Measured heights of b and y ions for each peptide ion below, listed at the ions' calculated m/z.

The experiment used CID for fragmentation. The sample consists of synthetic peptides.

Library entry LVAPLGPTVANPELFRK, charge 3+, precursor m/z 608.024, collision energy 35
213.16 68 b2+
282.19 3 y4++
284.20 54 b3+
303.21 2 y2+
381.25 4 b4+
395.23 7 y6++
450.28 5 y3+
452.26 6 y7++
494.33 22 b5+
537.31 570 y9++
551.36 29 b6+
563.37 22 y4+
636.36 50 y11++
648.41 4 b7+
664.87 57 y12++
692.41 5 y5+
721.41 24 y13++
749.46 5 b8+
769.94 791 y14++
789.46 9 y6+
805.46 999 y15++
838.48 8 b16++
848.52 4 b9+
854.99 34 y16++
903.50 3 y7+
919.56 2 b10+
974.54 1 y8+
1033.60 4 b11+
1174.66 1 y10+
1259.70 1 b13+
1271.71 1 y11+
1372.78 1 b14+

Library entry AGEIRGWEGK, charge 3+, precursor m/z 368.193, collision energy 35
129.07 81 b2+
147.11 2 y1+
167.09 1 y3++
204.13 80 y2+
258.11 36 b3+
260.13 3 y4++
264.15 17 b5++
288.64 2 y5++
292.66 2 b6++
333.18 10 y3+
385.70 14 b7++
423.24 258 y7++
450.22 46 b8++
478.73 50 b9++
487.76 499 y8++
516.27 999 y9++
519.26 2 y4+
527.29 3 b5+
576.28 11 y5+
584.32 1 b6+
732.38 1 y6+
770.39 5 b7+

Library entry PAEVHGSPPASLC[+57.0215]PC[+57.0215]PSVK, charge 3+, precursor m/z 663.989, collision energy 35
246.18 10 y2+
296.15 2 b6++
298.14 12 b3+
333.21 6 y3+
339.66 5 b7++
344.18 96 y6++
388.19 13 b8++
397.21 5 b4+
424.19 145 y7++
430.27 63 y4+
436.72 19 b9++
472.24 61 b10++
480.74 34 y8++
515.75 116 b11++
524.25 45 y9++
534.27 25 b5+
559.77 5 y10++
572.29 374 b12++
590.30 26 y5+
591.29 18 b6+
608.30 20 y11++
652.31 520 b13++
656.82 202 y12++
678.32 129 b7+
687.35 999 y6+
700.84 24 b14++
728.85 32 y14++
775.37 9 b8+
780.85 52 b15++
797.38 13 y15++
829.38 4 b16++
846.91 10 y16++
847.38 348 y7+
872.43 6 b9+
872.89 6 b17++
922.43 97 b18++
943.46 65 b10+
946.95 23 y18++
960.46 34 y8+
1030.50 66 b11+
1047.50 30 y9+
1118.53 11 y10+
1143.58 95 b12+
1215.59 6 y11+
1303.61 24 b13+
1312.64 1 y12+
1560.69 1 b15+

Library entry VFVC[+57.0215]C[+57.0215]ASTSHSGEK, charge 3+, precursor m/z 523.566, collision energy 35
167.09 1 y3++
247.14 95 b2+
276.16 3 y2+
279.14 3 y5++
322.65 2 y6++
333.18 2 y3+
346.21 17 b3+
373.18 7 y7++
416.69 10 y8++
420.21 10 y4+
452.21 12 y9++
506.24 39 b4+
532.23 17 y10++
557.27 5 y5+
575.24 5 b10++
612.24 219 y11++
618.76 5 b11++
644.30 19 y6+
647.27 7 b12++
661.78 999 y12++
666.27 3 b5+
711.79 7 b13++
735.31 157 y13++
737.31 7 b6+
745.35 7 y7+
832.38 7 y8+
903.42 4 y9+
1012.42 1 b9+
1063.45 4 y10+
1223.48 1 y11+

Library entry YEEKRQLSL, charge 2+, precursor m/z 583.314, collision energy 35
219.13 103 y2+
293.11 497 b2+
332.22 12 y3+
353.68 41 b5++
372.74 139 y6++
417.71 58 b6++
422.16 156 b3+
437.26 999 y7++
460.28 471 y4+
474.25 487 b7++
501.78 228 y8++
517.77 541 b8++
550.25 14 b4+
616.38 421 y5+
706.35 117 b5+
744.47 561 y6+
834.41 102 b6+
873.52 524 y7+
947.49 170 b7+
1002.56 37 y8+
1034.53 11 b8+

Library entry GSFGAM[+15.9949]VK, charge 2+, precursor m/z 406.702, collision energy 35
145.06 52 b2+
147.11 46 y1+
246.18 56 y2+
261.14 26 y5++
292.13 41 b3+
334.68 999 y6++
349.15 110 b4+
378.19 68 y7++
393.22 68 y3+
420.19 24 b5+
464.25 132 y4+
521.28 474 y5+
567.22 40 b6+
666.29 91 b7+
668.34 240 y6+
755.38 1 y7+

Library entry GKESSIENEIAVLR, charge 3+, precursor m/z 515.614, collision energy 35
158.09 3 b3++
175.12 28 y1+
186.12 49 b2+
194.14 3 y3++
229.66 16 y4++
245.12 6 b5++
286.20 106 y5++
288.20 102 y2+
301.66 6 b6++
315.17 19 b3+
350.72 15 y6++
366.18 24 b7++
387.27 272 y3+
402.20 32 b4+
407.74 86 y7++
423.20 43 b8++
458.31 999 y4+
472.26 58 y8++
487.72 380 b9++
489.23 28 b5+
528.81 26 y9++
544.27 324 b10++
571.39 406 y5+
572.32 123 y10++
579.79 146 b11++
602.31 77 b6+
615.84 23 y11++
629.32 70 b12++
680.36 57 y12++
685.86 65 b13++
700.44 49 y6+
731.36 69 b7+
744.41 5 y13++
814.48 33 y7+
845.40 34 b8+
943.52 7 y8+
974.44 89 b9+
1056.60 1 y9+
1087.53 7 b10+
1143.64 1 y10+
1158.56 1 b11+
1257.63 1 b12+

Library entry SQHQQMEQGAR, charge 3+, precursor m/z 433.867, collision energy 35
152.09 9 y3++
175.12 130 y1+
216.10 135 b2+
216.12 135 y4++
241.11 49 b4++
246.16 74 y2+
280.64 72 y5++
303.18 826 y3+
305.14 237 b5++
346.16 271 y6++
353.16 301 b3+
370.66 482 b6++
410.19 202 y7++
431.24 17 y4+
435.18 3 b7++
474.22 76 y8++
481.22 175 b4+
499.21 453 b8++
527.72 50 b9++
542.75 445 y9++
560.28 999 y5+
563.24 179 b10++
606.78 55 y10++
609.27 267 b5+
691.32 267 y6+
740.31 147 b6+
869.36 70 b7+

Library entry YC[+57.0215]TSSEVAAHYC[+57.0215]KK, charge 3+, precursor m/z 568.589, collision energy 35
218.12 2 y3++
275.21 1 y2+
324.10 103 b2+
368.18 4 y5++
403.70 4 y6++
425.15 11 b3+
435.24 4 y3+
439.22 7 y7++
488.76 26 y8++
512.18 1 b4+
553.28 16 y9++
553.73 16 b10++
596.79 29 y10++
598.30 13 y4+
599.21 4 b5+
635.26 1 b11++
640.31 129 y11++
690.83 999 y12++
715.28 1 b12++
728.26 4 b6+
735.36 10 y5+
770.85 155 y13++
779.33 19 b13++
806.40 8 y6+
827.32 2 b7+
877.43 4 y7+
898.36 2 b8+
969.40 1 b9+
976.50 1 y8+
1105.55 1 y9+
1106.46 1 b10+
1192.58 1 y10+
1429.55 1 b12+

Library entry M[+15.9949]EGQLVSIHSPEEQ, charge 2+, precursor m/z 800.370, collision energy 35
276.12 16 y2+
277.09 36 b2+
334.11 29 b3+
405.16 5 y3+
420.20 1 y7++
462.17 90 b4+
502.21 115 y4+
506.25 2 b9++
513.25 1 y9++
575.25 138 b5+
589.25 131 y5+
598.29 13 b11++
662.33 36 y12++
662.81 59 b12++
674.32 357 b6+
726.31 326 y6+
727.34 592 b13++
761.35 48 b7+
839.39 112 y7+
874.43 89 b8+
926.42 999 y8+
1011.49 127 b9+
1025.49 304 y9+
1098.52 152 b10+
1138.57 180 y10+
1195.58 11 b11+
1266.63 27 y11+
1323.65 101 y12+
1324.62 147 b12+
1452.70 7 y13+
1453.66 103 b13+

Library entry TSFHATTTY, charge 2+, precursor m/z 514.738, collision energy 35
182.08 630 y1+
189.09 37 b2+
237.11 29 b4++
283.13 315 y2+
323.15 8 b6++
336.16 2 b3+
347.16 4 y6++
373.68 10 b7++
384.18 175 y3+
420.70 7 y7++
424.20 197 b8++
464.21 10 y8++
473.21 83 b4+
485.22 39 y4+
544.25 65 b5+
556.26 42 y5+
645.30 290 b6+
693.32 22 y6+
746.35 308 b7+
840.39 130 y7+
847.39 999 b8+
927.42 8 y8+

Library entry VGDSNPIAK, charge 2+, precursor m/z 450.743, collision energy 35
147.11 52 y1+
157.10 222 b2+
218.15 119 y2+
272.12 174 b3+
315.18 1 y6++
331.23 35 y3+
359.16 83 b4+
372.70 59 y7++
401.21 22 y8++
428.29 307 y4+
473.20 70 b5+
542.33 175 y5+
570.25 6 b6+
629.36 373 y6+
683.34 94 b7+
744.39 939 y7+
754.37 136 b8+
801.41 999 y8+

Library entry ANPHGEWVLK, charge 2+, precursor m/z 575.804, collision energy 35
186.09 16 b2+
260.20 16 y2+
283.14 3 b3+
303.64 1 b6++
359.27 8 y3+
396.67 2 b7++
420.20 39 b4+
434.74 60 y7++
446.21 7 b8++
477.22 5 b5+
483.26 999 y8++
502.75 5 b9++
540.29 20 y9++
545.34 118 y4+
606.26 23 b6+
674.39 7 y5+
731.41 155 y6+
792.34 12 b7+
868.47 59 y7+
891.41 38 b8+
965.52 138 y8+
1004.49 54 b9+
1079.56 1 y9+

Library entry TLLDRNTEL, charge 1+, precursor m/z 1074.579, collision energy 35
328.22 9 b3+
362.19 1 y3+
443.25 12 b4+
476.24 5 y4+
599.35 167 b5+
632.34 999 y5+
713.39 82 b6+
747.36 35 y6+
814.44 60 b7+
860.45 38 y7+
943.48 644 b8+
973.53 23 y8+